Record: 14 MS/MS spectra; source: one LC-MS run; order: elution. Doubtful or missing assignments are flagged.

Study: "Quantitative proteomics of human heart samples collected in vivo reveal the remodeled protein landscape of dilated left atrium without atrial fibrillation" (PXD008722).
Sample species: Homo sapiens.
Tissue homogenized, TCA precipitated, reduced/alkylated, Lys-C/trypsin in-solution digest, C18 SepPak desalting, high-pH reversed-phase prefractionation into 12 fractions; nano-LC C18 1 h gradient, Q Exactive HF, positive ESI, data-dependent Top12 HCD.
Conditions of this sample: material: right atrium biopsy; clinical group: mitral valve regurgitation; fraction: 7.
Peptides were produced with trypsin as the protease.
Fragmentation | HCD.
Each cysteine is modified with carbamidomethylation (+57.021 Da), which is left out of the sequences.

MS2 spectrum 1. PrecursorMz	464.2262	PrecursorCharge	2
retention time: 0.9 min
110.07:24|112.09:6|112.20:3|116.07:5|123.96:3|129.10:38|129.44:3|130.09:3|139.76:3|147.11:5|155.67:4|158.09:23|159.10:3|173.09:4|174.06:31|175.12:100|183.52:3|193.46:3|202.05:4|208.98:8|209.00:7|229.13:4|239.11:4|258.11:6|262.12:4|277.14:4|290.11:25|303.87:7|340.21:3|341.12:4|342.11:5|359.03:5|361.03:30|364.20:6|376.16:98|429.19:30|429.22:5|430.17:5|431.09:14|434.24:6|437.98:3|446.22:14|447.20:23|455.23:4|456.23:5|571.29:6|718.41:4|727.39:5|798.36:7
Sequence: not identified

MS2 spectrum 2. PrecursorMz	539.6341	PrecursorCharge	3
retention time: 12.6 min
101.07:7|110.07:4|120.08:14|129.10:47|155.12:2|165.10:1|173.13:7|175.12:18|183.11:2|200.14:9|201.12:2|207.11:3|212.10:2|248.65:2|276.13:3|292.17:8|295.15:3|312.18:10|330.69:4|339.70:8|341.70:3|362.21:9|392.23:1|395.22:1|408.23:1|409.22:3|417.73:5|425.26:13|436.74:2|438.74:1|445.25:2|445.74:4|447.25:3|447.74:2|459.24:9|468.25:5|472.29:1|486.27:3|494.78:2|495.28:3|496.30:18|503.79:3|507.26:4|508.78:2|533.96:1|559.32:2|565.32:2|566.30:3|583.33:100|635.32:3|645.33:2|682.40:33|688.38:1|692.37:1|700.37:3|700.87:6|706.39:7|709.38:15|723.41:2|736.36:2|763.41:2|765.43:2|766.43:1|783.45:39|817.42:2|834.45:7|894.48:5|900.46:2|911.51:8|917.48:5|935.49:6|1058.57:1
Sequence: AKKGSSFQTVSALHR (95%)
Monoisotopic mass: 1615.8794 Da; Species: Homo sapiens; Residues whose order the peaks leave open: A1-K2, G4-S5
Marked peaks: y1 = 175.12 | y2 = 312.18 | y3 = 425.26 | y4 = 496.30 | y4²⁺ = 248.65 | y5 = 583.33 | y5²⁺ = 292.17 | y6 = 682.40 | y6²⁺ = 341.70 | y7 = 783.45 | y7²⁺ = 392.23 | y8 = 911.51 | y9 = 1058.57 | y12²⁺ = 645.33 | y13²⁺ = 709.38 | b2 = 200.14 | b5 = 472.29 | b6 = 559.32 | b7 = 706.39 | b8 = 834.45 | b8²⁺ = 417.73 | b9 = 935.49 | b9²⁺ = 468.25 | y2-NH3 = 295.15 | y3-NH3 = 408.23 | y5-H2O = 565.32 | y5-NH3 = 566.30 | y7-H2O = 765.43 | y7-NH3 = 766.43 | y8-NH3 = 894.48 | y8-H2O²⁺ = 447.25 | y8-NH3²⁺ = 447.74 | y13-H2O²⁺ = 700.37 | y13-NH3²⁺ = 700.87 | b2-NH3 = 183.11 | b7-H2O = 688.38 | b8-NH3 = 817.42 | b8-NH3²⁺ = 409.22 | b9-H2O = 917.48 | b9-H2O²⁺ = 459.24 | b10-H2O²⁺ = 508.78 | p-NH3³⁺ = 533.96 | internal-TV-CO = 173.13 | internal-TV = 201.12 | internal-FQ = 276.13 | imm Q = 101.07 | imm H = 110.07 | imm F = 120.08

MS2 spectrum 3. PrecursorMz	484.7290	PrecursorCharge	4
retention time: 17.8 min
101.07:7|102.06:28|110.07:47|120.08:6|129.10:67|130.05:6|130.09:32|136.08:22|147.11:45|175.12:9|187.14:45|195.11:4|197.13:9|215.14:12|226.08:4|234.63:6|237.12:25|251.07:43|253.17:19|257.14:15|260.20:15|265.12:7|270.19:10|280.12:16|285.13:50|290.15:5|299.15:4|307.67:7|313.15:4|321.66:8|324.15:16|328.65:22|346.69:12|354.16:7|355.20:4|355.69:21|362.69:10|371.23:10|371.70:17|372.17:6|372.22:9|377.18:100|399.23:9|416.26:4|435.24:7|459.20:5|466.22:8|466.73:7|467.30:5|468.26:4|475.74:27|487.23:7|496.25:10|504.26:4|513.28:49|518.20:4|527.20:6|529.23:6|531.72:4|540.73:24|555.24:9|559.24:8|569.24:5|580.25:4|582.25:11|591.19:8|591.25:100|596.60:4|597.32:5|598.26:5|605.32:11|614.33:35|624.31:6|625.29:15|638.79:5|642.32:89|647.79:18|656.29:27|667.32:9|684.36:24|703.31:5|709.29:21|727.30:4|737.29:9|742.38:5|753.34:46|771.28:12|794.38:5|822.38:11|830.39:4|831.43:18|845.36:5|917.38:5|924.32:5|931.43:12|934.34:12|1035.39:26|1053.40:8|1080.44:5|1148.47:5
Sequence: unknown

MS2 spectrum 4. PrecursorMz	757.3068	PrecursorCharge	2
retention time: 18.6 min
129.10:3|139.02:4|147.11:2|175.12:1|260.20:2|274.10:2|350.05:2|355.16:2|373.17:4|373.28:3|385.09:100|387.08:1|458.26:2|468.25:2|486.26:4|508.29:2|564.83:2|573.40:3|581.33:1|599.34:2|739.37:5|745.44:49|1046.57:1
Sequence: no confident match

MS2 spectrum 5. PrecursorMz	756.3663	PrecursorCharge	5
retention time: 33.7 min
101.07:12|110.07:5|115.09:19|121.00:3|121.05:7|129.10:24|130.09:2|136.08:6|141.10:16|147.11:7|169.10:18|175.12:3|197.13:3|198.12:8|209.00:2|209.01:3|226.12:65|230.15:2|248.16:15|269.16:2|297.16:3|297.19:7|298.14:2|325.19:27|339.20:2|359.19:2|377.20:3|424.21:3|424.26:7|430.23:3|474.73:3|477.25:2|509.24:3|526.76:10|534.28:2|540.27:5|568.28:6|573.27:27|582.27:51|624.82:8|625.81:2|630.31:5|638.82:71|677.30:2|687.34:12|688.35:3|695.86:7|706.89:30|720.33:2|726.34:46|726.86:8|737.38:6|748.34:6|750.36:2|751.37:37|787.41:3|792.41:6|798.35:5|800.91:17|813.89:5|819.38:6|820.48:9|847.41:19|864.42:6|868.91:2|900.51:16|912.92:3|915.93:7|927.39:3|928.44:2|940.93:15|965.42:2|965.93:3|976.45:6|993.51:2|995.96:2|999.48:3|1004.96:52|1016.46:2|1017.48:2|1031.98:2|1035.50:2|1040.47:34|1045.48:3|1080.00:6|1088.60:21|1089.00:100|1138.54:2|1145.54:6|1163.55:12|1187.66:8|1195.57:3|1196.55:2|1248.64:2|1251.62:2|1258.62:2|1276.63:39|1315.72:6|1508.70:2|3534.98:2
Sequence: unassigned

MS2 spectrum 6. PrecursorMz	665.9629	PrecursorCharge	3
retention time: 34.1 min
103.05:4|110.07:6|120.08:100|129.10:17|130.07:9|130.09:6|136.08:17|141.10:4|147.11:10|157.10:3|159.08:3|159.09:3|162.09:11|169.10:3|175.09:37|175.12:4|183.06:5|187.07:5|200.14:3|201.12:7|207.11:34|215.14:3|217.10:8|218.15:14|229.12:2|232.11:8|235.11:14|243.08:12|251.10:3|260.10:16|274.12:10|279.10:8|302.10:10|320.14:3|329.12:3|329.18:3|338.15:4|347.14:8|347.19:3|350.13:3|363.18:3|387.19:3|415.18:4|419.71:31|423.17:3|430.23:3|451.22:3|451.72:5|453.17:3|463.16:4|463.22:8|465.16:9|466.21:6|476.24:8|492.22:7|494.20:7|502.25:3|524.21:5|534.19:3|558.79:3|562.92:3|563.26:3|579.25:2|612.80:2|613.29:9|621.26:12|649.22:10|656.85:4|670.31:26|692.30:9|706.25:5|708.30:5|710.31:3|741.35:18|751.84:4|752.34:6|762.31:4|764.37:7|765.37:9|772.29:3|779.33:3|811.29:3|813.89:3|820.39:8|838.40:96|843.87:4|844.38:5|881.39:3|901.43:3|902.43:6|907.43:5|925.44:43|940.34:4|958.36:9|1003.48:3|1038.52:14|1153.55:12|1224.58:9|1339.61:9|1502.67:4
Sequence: unidentified

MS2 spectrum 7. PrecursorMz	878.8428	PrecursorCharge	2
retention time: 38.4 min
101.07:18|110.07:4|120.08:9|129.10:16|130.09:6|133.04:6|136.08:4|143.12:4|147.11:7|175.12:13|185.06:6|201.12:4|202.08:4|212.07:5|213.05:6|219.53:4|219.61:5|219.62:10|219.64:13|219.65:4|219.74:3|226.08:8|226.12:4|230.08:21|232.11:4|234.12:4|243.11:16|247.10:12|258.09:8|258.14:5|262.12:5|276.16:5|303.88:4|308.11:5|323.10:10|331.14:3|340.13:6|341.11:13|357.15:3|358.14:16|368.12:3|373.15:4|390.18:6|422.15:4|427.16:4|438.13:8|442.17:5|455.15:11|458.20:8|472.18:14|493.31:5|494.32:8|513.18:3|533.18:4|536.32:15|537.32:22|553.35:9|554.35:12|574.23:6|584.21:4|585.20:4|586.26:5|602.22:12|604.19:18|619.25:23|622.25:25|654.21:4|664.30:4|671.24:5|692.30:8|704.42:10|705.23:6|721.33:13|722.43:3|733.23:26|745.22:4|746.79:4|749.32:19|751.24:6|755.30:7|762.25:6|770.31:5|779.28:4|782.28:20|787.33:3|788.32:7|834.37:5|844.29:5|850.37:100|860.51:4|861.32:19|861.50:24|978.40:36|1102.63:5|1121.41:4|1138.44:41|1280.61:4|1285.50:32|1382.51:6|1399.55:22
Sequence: unidentified

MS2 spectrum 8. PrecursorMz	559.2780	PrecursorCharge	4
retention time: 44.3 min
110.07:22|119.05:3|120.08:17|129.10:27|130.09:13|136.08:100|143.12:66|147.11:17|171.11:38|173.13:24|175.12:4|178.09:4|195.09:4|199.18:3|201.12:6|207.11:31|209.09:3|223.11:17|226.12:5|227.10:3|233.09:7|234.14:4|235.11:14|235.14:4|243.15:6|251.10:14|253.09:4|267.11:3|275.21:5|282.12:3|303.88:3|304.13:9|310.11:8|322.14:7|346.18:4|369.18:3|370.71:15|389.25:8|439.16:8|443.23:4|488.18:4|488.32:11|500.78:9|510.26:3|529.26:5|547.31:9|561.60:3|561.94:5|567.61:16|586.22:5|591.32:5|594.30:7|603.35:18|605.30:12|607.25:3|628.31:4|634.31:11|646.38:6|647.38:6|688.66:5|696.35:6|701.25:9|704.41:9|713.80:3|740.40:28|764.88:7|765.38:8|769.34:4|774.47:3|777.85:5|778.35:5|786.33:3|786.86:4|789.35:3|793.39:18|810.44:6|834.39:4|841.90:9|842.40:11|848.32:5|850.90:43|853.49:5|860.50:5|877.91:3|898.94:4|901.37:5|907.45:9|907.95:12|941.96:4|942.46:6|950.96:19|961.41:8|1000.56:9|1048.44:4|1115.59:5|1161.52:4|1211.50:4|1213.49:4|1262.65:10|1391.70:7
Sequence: none found

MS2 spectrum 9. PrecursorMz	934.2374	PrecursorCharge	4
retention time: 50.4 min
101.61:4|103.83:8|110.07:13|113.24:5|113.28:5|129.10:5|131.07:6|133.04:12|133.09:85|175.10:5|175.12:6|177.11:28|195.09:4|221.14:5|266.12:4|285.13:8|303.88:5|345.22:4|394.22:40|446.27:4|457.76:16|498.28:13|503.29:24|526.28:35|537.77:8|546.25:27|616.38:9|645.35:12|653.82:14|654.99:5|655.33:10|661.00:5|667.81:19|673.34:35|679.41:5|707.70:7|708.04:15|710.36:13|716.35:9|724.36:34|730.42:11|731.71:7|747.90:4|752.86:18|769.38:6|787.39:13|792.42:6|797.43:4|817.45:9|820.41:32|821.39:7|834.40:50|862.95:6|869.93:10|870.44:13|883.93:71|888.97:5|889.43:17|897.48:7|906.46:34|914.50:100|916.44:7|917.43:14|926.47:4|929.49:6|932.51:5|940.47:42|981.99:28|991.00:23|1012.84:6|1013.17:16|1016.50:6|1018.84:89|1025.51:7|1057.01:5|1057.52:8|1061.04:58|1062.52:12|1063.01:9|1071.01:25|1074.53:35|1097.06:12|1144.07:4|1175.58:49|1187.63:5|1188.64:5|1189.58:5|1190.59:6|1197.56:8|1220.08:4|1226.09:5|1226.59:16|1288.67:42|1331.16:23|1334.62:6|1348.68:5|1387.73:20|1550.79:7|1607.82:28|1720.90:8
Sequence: no confident match

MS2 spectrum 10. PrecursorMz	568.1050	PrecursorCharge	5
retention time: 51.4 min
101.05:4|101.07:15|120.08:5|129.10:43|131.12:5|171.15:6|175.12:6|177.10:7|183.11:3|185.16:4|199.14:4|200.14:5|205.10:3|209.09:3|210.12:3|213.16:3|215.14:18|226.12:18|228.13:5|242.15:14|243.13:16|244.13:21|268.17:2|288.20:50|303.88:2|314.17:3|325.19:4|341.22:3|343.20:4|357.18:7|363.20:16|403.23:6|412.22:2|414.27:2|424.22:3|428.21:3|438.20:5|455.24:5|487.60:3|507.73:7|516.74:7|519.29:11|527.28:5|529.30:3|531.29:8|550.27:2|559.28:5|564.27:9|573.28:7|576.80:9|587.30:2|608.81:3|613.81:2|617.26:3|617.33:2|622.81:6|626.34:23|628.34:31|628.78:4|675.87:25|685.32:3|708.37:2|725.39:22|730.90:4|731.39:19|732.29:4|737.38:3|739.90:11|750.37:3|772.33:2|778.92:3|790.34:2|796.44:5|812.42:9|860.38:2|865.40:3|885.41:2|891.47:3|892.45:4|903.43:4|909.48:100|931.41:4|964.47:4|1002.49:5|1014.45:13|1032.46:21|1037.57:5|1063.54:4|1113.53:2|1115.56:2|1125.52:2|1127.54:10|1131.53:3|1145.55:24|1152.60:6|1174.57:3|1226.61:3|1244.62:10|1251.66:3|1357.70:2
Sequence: unknown

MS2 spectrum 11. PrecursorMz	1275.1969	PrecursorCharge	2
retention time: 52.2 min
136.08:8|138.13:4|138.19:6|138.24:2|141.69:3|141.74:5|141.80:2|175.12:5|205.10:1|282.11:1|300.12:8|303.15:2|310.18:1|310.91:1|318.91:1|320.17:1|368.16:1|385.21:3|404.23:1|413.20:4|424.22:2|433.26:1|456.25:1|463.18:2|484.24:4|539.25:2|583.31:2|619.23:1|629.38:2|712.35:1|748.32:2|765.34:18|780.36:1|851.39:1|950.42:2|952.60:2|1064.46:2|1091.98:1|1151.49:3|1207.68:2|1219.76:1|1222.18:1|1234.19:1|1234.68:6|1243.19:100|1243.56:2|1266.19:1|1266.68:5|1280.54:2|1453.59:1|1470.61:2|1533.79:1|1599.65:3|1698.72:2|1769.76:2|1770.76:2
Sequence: YRIPVPILPGLPM(+15.99)NNHGNYIVR (90%)
Monoisotopic mass: 2548.3737 Da; Species: Homo sapiens; Residues whose order the peaks leave open: Y1-R2, P4-V5, P6-L8, P9-L11, P12-V21
Marked peaks: y1 = 175.12 | b2 = 320.17 | b3 = 433.26 | b5 = 629.38 | b8 = 952.60 | b11 = 1219.76 | y14-CH4SO = 1533.79 | b2-NH3 = 303.15 | p-CH4SO²⁺ = 1243.19 | p-H2O²⁺ = 1266.19 | p-NH3²⁺ = 1266.68 | imm Y = 136.08

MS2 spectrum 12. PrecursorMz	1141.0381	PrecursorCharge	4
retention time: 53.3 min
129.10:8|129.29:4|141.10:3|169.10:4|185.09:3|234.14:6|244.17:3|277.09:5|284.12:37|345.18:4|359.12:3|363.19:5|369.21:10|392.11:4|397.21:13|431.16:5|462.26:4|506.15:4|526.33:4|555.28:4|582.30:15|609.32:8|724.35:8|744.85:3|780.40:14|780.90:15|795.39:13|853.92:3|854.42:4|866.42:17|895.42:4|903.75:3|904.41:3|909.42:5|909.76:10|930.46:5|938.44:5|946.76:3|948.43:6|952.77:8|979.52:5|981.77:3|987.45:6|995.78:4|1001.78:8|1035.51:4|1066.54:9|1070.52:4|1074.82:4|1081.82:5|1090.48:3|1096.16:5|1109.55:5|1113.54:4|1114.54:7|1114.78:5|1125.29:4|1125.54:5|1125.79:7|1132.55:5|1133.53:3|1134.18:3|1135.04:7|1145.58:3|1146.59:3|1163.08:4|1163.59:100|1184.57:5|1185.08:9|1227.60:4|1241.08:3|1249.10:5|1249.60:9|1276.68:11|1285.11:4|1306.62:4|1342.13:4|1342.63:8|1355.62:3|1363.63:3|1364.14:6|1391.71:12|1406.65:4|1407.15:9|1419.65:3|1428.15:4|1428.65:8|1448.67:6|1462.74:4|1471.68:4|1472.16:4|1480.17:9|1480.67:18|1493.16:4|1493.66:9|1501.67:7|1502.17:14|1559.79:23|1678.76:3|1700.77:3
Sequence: unknown

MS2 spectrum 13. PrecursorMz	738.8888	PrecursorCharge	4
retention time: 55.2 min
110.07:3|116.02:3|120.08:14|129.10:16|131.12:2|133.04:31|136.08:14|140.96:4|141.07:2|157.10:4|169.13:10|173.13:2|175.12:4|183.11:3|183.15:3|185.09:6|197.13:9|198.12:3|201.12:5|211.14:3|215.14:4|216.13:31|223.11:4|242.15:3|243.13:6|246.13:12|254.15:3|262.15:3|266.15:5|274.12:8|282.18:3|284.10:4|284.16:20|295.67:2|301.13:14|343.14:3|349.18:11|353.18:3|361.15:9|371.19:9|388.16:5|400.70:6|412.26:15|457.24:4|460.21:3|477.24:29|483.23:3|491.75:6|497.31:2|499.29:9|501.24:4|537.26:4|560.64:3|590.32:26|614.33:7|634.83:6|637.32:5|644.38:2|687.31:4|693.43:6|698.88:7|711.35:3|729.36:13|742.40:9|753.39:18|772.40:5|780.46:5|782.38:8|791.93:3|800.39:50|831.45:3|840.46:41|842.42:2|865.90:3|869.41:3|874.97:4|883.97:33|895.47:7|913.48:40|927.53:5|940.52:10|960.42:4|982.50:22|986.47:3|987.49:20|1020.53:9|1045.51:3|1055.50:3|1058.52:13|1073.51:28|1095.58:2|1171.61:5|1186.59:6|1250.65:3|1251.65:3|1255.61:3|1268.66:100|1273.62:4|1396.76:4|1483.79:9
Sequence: YHSLLDALCISPVSKPLAFSYLQSSR (99%)
Monoisotopic mass: 2951.5215 Da; Species: Homo sapiens; Residues whose order the peaks leave open: Y1-H2, F19-S20
Marked peaks: y1 = 175.12 | y2 = 262.15 | y3 = 349.18 | y4 = 477.24 | y5 = 590.32 | y5²⁺ = 295.67 | y6 = 753.39 | y8 = 987.49 | y9 = 1058.52 | y10 = 1171.61 | y11 = 1268.66 | y11²⁺ = 634.83 | y12 = 1396.76 | y12²⁺ = 698.88 | y13 = 1483.79 | y13²⁺ = 742.40 | y14²⁺ = 791.93 | y15²⁺ = 840.46 | y15³⁺ = 560.64 | y16²⁺ = 883.97 | y17²⁺ = 940.52 | y18²⁺ = 1020.53 | b2 = 301.13 | b3 = 388.16 | b4 = 501.24 | b5 = 614.33 | b6 = 729.36 | b7 = 800.39 | b7²⁺ = 400.70 | b8 = 913.48 | b8²⁺ = 457.24 | b9 = 1073.51 | b9²⁺ = 537.26 | b10 = 1186.59 | b11 = 1273.62 | b11²⁺ = 637.32 | y4-NH3 = 460.21 | y11-H2O = 1250.65 | y11-NH3 = 1251.65 | y15-H2O²⁺ = 831.45 | y16-H2O²⁺ = 874.97 | b4-H2O = 483.23 | b6-H2O = 711.35 | b7-H2O = 782.38 | b8-H2O = 895.47 | b9-H2O = 1055.50 | b11-H2O = 1255.61 | a7 = 772.40 | a9 = 1045.51 | internal-SP-CO = 157.10 | internal-PV-CO = 169.13 | internal-SL-CO = 173.13 | internal-SL-H2O = 183.11 | internal-PL-CO = 183.15 | internal-SP = 185.09 | internal-PV = 197.13 | internal-SK-H2O = 198.12 | internal-SL = 201.12 | internal-PL = 211.14 | internal-SK = 216.13 | internal-LQ = 242.15 | internal-LC-CO = 246.13 | internal-SPV-H2O = 266.15 | internal-LC = 274.12 | internal-PLA = 282.18 | internal-SPV = 284.16 | internal-CIS-H2O = 343.14 | internal-CIS = 361.15 | internal-SPVS = 371.19 | internal-PVSK = 412.26 | imm H = 110.07 | imm F = 120.08 | imm C(cam) = 133.04 | imm Y = 136.08

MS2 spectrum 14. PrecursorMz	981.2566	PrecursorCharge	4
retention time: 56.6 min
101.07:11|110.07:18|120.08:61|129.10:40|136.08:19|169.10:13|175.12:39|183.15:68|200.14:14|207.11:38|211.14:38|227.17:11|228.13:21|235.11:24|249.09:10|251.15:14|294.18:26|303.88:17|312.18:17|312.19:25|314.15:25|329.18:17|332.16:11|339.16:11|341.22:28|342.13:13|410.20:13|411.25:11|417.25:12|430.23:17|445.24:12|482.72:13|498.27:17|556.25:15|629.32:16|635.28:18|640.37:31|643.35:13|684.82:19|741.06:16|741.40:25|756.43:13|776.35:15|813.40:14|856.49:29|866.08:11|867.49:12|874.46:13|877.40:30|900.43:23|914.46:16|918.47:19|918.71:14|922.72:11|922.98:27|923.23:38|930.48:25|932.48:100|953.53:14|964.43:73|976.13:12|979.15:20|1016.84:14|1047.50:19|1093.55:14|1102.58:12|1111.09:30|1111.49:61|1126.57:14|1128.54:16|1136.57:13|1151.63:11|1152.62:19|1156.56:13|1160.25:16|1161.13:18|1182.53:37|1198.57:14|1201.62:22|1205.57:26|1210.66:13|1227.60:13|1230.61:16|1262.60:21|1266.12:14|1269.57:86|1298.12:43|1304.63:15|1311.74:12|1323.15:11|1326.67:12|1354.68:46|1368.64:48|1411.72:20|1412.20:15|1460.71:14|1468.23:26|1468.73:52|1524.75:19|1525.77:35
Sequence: FSPLTTNLINLLAENGRLSNTQGVVSAFSTM(+15.99)MSVHR (90%); alternatively FSPLTTNLINLLAENGRLSNTQGVVSAFSTMM(+15.99)SVHR (10%)
Monoisotopic mass: 3920.9877 Da; Species: Homo sapiens; Residues whose order the peaks leave open: F1-S2, T5-L8, N10-L11, E14-Q22, G23-V24
Marked peaks, assuming the first: y1 = 175.12 | y2 = 312.18 | y3 = 411.25 | y4 = 498.27 | y5 = 629.32 | y6 = 776.35 | y7 = 877.40 | y8 = 964.43 | y8²⁺ = 482.72 | y9 = 1111.49 | y9²⁺ = 556.25 | y10 = 1182.53 | y11 = 1269.57 | y11²⁺ = 635.28 | y12 = 1368.64 | y12²⁺ = 684.82 | y14 = 1524.75 | y23²⁺ = 1262.60 | y24²⁺ = 1298.12 | y25²⁺ = 1354.68 | y27²⁺ = 1468.23 | y27³⁺ = 979.15 | y28³⁺ = 1016.84 | y34⁴⁺ = 922.72 | b2 = 235.11 | b3 = 332.16 | b4 = 445.24 | b8 = 874.46 | y7-CH4SO = 813.40 | y8-CH4SO = 900.43 | y9-CH4SO = 1047.50 | y11-CH4SO = 1205.57 | y12-CH4SO = 1304.63 | y24-CH4SO²⁺ = 1266.12 | b3-H2O = 314.15 | a2 = 207.11 | a4 = 417.25 | internal-PLT-H2O = 294.18 | internal-PLT = 312.19 | internal-TNL = 329.18 | internal-NLI = 341.22 | internal-LTTN = 430.23 | imm Q = 101.07 | imm H = 110.07 | imm F = 120.08 | y34⁴⁺ M+1 = 922.98 | y34⁴⁺ M+2 = 923.23 | y27²⁺ M+1 = 1468.73